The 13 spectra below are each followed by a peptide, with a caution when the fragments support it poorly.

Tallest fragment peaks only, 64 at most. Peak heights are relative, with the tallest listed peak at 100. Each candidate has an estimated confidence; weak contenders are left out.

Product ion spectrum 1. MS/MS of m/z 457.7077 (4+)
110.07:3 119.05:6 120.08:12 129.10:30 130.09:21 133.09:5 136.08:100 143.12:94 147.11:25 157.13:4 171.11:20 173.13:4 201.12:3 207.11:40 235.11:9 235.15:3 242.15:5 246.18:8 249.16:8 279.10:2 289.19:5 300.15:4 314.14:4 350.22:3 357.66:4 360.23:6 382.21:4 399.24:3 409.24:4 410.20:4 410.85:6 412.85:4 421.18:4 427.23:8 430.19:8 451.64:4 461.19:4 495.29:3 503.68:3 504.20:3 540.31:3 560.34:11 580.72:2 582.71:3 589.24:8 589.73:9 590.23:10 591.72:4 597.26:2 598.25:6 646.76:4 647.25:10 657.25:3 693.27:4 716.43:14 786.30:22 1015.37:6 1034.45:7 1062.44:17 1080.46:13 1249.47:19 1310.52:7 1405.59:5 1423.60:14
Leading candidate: GLAYIDDYLNQDYVK plus a calcium ion in place of two protons (+37.947 Da), site not determined (90%)
Peak annotations: 147.11 [y1] | 246.18 [y2] | 409.24 [y3] | 598.25 [y9++] | 1310.52 [y10] | 1423.60 [y11] | 171.11 [b2] | 242.15 [b3] | 786.30 [b7] | 1062.44 [b9] | 129.10 [y1-H2O] | 130.09 [y1-NH3] | 589.24 [y9-H2O++] | 589.73 [y9-NH3++] | 646.76 [y10-H2O++] | 647.25 [y10-NH3++] | 1405.59 [y11-H2O] | 143.12 [a2] | 1034.45 [a9] | 207.11 [int. AY-CO] | 235.11 [int. AY] | 279.10 [int. DY] | 136.08 [imm Y]

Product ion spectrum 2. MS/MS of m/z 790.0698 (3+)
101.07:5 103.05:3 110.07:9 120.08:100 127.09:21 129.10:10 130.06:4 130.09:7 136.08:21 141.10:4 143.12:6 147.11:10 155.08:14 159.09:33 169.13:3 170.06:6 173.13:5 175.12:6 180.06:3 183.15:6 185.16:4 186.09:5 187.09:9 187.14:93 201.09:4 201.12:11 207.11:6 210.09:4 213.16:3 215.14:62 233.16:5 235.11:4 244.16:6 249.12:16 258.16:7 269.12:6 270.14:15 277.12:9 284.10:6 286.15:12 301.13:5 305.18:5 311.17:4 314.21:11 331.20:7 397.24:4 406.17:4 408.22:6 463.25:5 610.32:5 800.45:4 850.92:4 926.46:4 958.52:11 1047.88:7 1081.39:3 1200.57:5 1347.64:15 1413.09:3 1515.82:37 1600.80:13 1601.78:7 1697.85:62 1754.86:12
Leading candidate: TIVWNGPPGVFEFEK[+57.0215]FSAGTK (65%)
Peak annotations: 147.11 [y1] | 305.18 [y3] | 463.25 [y5] | 610.32 [y6] | 1600.80 [y14] | 1697.85 [y15] | 1754.86 [y16] | 215.14 [b2] | 314.21 [b3] | 129.10 [y1-H2O] | 130.09 [y1-NH3] | 187.14 [a2] | 127.09 [int. GP-CO] | 155.08 [int. GP] | 185.16 [int. IV-CO] | 207.11 [int. FS-CO] | 213.16 [int. IV] | 235.11 [int. FS] | 249.12 [int. FE-CO] | 258.16 [int. VW-CO] | 269.12 [int. NGP] | 277.12 [int. FE] | 286.15 [int. VW] | 301.13 [int. WN] | 120.08 [imm F] | 159.09 [imm W]

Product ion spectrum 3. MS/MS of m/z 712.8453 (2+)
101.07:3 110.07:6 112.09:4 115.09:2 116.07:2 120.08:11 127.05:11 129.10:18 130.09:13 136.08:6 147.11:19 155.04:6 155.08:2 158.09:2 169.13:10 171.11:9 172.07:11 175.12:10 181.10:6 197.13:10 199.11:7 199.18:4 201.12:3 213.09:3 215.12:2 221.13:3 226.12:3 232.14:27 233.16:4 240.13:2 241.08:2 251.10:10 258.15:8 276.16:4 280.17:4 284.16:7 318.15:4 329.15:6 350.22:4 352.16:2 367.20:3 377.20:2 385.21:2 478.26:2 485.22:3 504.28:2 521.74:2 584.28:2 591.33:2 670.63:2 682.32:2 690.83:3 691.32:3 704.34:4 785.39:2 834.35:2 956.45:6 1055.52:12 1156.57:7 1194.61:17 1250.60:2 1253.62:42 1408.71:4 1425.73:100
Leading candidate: GNPTVEVDLTTEK with a sodium ion in place of a proton (+21.982 Da); the site is not settled (90%)
Peak annotations: 147.11 [y1] | 276.16 [y2] | 377.20 [y3] | 956.45 [y8] | 1055.52 [y9] | 1156.57 [y10] | 1253.62 [y11] | 172.07 [b2] | 834.35 [b8] | 129.10 [y1-H2O] | 130.09 [y1-NH3] | 258.15 [y2-H2O] | 155.04 [b2-NH3] | 352.16 [b4-H2O]

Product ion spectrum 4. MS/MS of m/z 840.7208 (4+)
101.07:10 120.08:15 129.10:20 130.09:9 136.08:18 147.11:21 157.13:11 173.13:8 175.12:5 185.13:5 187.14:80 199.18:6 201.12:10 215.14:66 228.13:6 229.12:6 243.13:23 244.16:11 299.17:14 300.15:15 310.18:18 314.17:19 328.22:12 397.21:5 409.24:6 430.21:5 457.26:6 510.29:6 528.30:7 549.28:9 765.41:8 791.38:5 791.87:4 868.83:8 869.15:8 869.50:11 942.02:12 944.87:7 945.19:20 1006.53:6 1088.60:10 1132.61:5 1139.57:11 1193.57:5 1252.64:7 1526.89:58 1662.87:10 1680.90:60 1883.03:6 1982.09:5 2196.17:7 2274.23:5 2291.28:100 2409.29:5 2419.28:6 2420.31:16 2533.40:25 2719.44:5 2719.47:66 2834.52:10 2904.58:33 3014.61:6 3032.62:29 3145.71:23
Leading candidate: TLLEAIDAIEPPTRPTDK[+57.0215]PLRLPLQDVYK (55%) or TLLEAIDAIEPPTRPTD[+57.0215]KPLRLPLQDVYK (5%)
The site of the modification is ambiguous.
Peak annotations (first sequence): 147.11 [y1] | 310.18 [y2] | 409.24 [y3] | 765.41 [y6] | 1526.89 [y12] | 2291.28 [y19] | 2420.31 [y20] | 2533.40 [y21] | 868.83 [y22+++] | 2719.47 [y23] | 944.87 [y24+++] | 3032.62 [y26] | 3145.71 [y27] | 215.14 [b2] | 328.22 [b3] | 457.26 [b4] | 528.30 [b5] | 129.10 [y1-H2O] | 130.09 [y1-NH3] | 1088.60 [y18-H2O++] | 2274.23 [y19-NH3] | 3014.61 [y26-H2O] | 510.29 [b5-H2O] | 187.14 [a2] | 157.13 [int. AI-CO] | 185.13 [int. AI] | 201.12 [int. ID-CO] | 229.12 [int. ID] | 243.13 [int. LE] | 300.15 [int. AID] | 314.17 [int. LEA] | 101.07 [imm Q] | 136.08 [imm Y]

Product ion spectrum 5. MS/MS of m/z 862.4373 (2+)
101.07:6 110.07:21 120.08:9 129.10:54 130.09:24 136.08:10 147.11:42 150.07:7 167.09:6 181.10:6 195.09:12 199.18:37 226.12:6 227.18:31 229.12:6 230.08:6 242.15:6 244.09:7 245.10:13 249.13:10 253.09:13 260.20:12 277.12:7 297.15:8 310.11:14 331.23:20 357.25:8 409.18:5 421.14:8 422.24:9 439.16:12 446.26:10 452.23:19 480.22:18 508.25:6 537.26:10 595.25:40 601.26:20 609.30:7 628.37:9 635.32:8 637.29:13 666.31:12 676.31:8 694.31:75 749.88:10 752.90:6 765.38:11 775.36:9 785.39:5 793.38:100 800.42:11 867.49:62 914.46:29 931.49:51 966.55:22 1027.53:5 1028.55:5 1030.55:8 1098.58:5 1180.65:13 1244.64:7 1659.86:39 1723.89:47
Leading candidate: GVEGHDVVPM[+15.9949]LQKALD (75%)
Peak annotations: 446.26 [y4] | 931.49 [y8] | 1030.55 [y9] | 1244.64 [y11] | 480.22 [b5] | 595.25 [b6] | 694.31 [b7] | 793.38 [b8] | 229.12 [y2-H2O] | 867.49 [y8-CH4SO] | 914.46 [y8-NH3] | 966.55 [y9-CH4SO] | 1180.65 [y11-CH4SO] | 676.31 [b7-H2O] | 775.36 [b8-H2O] | 129.10 [a2] | 452.23 [a5] | 765.38 [a8] | 310.11 [int. GHD] | 409.18 [int. GHDV] | 101.07 [imm Q] | 110.07 [imm H]

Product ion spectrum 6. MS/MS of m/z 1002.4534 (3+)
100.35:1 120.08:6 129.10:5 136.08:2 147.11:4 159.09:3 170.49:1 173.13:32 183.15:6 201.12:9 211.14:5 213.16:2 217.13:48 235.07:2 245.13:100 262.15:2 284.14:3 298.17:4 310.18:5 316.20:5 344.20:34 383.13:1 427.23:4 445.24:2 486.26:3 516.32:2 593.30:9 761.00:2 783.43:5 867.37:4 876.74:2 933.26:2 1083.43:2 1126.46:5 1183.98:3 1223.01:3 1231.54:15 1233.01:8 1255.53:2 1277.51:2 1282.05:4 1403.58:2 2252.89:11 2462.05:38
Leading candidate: TVPFVPISGWNGDNMIEASTNC[+57.0215]PWYK and a sodium ion in place of a proton (+21.982 Da), position not fixed by the fragments (40%)
Peak annotations: 147.11 [y1] | 310.18 [y2] | 593.30 [y4] | 867.37 [y6] | 1277.51 [y10] | 1126.46 [y19++] | 2462.05 [y21] | 1231.54 [y21++] | 201.12 [b2] | 298.17 [b3] | 445.24 [b4] | 129.10 [y1-H2O] | 1223.01 [y21-NH3++] | 427.23 [b4-H2O] | 173.13 [a2] | 344.20 [int. VPF] | 120.08 [imm F] | 136.08 [imm Y] | 159.09 [imm W]

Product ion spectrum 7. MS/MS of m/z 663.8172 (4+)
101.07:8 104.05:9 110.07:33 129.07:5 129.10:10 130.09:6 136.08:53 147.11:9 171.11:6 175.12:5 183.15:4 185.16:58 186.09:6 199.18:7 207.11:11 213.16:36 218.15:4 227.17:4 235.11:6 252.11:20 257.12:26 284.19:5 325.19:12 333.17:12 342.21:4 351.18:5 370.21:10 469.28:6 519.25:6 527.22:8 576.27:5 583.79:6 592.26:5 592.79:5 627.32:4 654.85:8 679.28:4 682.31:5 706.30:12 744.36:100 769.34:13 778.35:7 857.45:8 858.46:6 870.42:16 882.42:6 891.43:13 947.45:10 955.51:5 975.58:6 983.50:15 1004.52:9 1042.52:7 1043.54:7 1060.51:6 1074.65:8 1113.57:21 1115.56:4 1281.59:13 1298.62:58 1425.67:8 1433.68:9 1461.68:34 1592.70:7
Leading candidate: YRGHLQN[+0.9840]ISNNYMIGAINSENDK (65%) or YRGHLQ[+0.9840]NISNNYMIGAINSENDK (20%)
The site of the modification is ambiguous.
Peak annotations (first sequence): 147.11 [y1] | 592.26 [y5] | 706.30 [y6] | 947.45 [y9] | 1060.51 [y10] | 870.42 [b7] | 983.50 [b8] | 592.79 [b10++] | 1298.62 [b11] | 1461.68 [b12] | 129.10 [y1-H2O] | 130.09 [y1-NH3] | 1042.52 [y10-H2O] | 583.79 [b10-H2O++] | 1281.59 [b11-NH3] | 955.51 [a8] | 1433.68 [a12] | 101.07 [imm Q] | 104.05 [imm M] | 110.07 [imm H] | 136.08 [imm Y]

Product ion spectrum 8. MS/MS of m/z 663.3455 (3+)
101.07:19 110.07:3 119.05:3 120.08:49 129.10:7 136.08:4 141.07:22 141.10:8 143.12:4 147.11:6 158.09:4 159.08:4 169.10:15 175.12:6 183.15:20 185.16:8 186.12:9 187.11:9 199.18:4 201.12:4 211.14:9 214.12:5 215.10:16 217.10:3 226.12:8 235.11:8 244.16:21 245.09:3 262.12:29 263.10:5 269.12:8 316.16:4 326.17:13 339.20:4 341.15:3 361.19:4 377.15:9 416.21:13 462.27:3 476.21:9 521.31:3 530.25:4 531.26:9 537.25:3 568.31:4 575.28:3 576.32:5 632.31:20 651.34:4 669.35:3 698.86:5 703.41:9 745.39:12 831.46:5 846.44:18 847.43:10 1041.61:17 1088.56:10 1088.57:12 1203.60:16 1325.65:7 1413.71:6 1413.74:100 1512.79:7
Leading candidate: VDFNVPLDGK[+57.0215]TITNNQR (75%)
Peak annotations: 175.12 [y1] | 531.26 [y4] | 632.31 [y5] | 745.39 [y6] | 846.44 [y7] | 1088.57 [y9] | 1203.60 [y10] | 1413.74 [y12] | 1512.79 [y13] | 215.10 [b2] | 476.21 [b4] | 575.28 [b5] | 158.09 [y1-NH3] | 698.86 [y12-NH3++] | 187.11 [a2] | 183.15 [int. PL-CO] | 186.12 [int. NV-CO] | 211.14 [int. PL] | 214.12 [int. NV] | 235.11 [int. DF-CO] | 262.12 [int. FN] | 263.10 [int. DF] | 326.17 [int. PLD] | 361.19 [int. FNV] | 377.15 [int. DFN] | 568.31 [int. PLDGK[+57.0215]] | 669.35 [int. PLDGK[+57.0215]T] | 101.07 [imm Q] | 120.08 [imm F]

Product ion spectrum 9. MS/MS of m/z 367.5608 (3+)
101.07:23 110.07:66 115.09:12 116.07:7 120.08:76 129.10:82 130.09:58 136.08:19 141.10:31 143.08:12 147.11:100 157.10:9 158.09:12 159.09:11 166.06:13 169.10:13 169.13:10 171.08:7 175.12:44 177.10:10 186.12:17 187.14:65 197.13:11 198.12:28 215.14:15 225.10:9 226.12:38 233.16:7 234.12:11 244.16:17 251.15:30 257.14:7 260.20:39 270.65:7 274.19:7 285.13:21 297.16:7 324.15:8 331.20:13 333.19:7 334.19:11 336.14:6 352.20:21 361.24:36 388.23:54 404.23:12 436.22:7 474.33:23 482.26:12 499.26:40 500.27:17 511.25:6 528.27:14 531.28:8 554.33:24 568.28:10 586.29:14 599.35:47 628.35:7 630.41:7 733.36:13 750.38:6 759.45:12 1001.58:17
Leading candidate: VGK[+57.0215]EGVITIK (75%)
Peak annotations: 147.11 [y1] | 260.20 [y2] | 361.24 [y3] | 474.33 [y4] | 630.41 [y6] | 759.45 [y7] | 1001.58 [y9] | 157.10 [b2] | 528.27 [b5] | 130.09 [y1-NH3] | 511.25 [b5-NH3] | 129.10 [a2]

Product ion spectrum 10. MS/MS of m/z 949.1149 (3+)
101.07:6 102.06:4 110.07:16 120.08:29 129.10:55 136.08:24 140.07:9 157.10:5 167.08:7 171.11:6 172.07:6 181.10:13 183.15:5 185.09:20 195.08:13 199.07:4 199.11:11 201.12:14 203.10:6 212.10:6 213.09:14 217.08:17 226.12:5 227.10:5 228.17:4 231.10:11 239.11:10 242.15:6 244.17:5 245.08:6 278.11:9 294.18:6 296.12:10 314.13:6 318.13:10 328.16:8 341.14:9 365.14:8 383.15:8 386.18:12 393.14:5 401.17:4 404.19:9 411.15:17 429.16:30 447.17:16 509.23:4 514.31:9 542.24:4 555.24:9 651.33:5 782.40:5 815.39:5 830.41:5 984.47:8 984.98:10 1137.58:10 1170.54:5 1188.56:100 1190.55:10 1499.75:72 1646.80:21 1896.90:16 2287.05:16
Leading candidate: ETTDIGNFPSYFATIPEFEGD[+57.0215]VNPK (20%) or ETTDIGNFPSYFATIPEFE[+57.0215]GDVNPK (10%)
The site of the modification is ambiguous.
Peak annotations (first sequence): 244.17 [y2] | 815.39 [y7] | 1188.56 [y10] | 651.33 [y11++] | 984.47 [y17++] | 231.10 [b2] | 447.17 [b4] | 129.10 [y1-H2O] | 1170.54 [y10-H2O] | 213.09 [b2-H2O] | 314.13 [b3-H2O] | 429.16 [b4-H2O] | 542.24 [b5-H2O] | 102.06 [a1] | 203.10 [a2] | 318.13 [int. TTD] | 120.08 [imm F] | 136.08 [imm Y]

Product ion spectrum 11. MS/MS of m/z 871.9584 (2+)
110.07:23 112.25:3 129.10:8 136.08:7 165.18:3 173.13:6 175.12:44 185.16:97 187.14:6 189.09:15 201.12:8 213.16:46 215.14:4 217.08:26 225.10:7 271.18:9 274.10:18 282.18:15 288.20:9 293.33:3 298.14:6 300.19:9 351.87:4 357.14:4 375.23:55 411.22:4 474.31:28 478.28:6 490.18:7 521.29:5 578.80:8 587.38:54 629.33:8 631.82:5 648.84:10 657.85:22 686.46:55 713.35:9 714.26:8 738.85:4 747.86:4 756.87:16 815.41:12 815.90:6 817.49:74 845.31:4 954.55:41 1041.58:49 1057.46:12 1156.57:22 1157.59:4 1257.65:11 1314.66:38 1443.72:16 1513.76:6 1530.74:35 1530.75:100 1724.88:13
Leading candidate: unidentified

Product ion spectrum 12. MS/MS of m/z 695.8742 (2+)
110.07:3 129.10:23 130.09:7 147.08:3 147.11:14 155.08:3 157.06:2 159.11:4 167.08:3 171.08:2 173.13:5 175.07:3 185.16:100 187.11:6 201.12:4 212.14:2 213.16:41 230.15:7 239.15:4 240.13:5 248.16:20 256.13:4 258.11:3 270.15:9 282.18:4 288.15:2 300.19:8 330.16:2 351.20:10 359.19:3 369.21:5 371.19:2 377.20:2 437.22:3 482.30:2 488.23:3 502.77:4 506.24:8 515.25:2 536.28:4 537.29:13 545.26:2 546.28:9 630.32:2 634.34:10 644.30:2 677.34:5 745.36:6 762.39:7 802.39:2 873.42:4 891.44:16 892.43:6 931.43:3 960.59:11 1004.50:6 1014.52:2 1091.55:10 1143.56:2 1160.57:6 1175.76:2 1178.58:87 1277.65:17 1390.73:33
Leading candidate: not identified

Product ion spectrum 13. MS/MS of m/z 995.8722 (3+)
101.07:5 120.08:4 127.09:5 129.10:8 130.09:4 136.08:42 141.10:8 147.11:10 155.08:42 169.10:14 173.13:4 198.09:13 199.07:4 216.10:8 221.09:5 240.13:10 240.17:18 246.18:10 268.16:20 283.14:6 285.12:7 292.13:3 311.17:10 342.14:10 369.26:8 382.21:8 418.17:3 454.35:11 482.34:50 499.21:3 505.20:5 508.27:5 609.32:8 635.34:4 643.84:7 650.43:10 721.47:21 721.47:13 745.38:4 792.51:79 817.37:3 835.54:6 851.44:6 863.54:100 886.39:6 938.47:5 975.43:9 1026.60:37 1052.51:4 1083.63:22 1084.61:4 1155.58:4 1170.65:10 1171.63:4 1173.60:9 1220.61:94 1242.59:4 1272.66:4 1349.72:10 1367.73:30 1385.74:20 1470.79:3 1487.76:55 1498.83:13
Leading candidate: RIIIPAAAAYGSQ[+0.9840]ALPGIPANSELTFDVK as its M+1 isotope (70%) or RIIIPAAAAYGSQALPGIPANSELTFDVK as its M+2 isotope (5%)
Either deamidation, or the instrument picked a heavier isotope.
Peak annotations (first sequence): 147.11 [y1] | 246.18 [y2] | 508.27 [y4] | 609.32 [y5] | 851.44 [y7] | 938.47 [y8] | 1052.51 [y9] | 1220.61 [y11] | 1487.76 [y14] | 129.10 [y1-H2O] | 130.09 [y1-NH3] | 127.09 [b2-NH3++] | 240.17 [b4-NH3++] | 1367.73 [b14-NH3] | 240.13 [int. PAA] | 268.16 [int. LPG] | 283.14 [int. PAN] | 292.13 [int. AYG] | 311.17 [int. PAAA] | 382.21 [int. PAAAA] | 499.21 [int. PANSE] | 120.08 [imm F] | 136.08 [imm Y]

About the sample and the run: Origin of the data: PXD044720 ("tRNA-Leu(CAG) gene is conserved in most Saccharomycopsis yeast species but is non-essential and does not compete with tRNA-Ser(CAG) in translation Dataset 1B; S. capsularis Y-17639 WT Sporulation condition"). The sample analysed here came from Saccharomycopsis capsularis. The study asks whether the conserved tRNA-Leu(CAG) gene in Saccharomycopsis yeasts contributes to translation of CUG codons as leucine, particularly in sporulation genes. This dataset holds proteomic peak lists from wild-type S. capsularis grown under sporulation conditions, used to detect the amino acid at CUG codon sites. Proteolytic enzyme: trypsin. What were the spectra measured on? Q Exactive. Where isotope peaks gave a fragment's charge, it was converted to its singly charged m/z.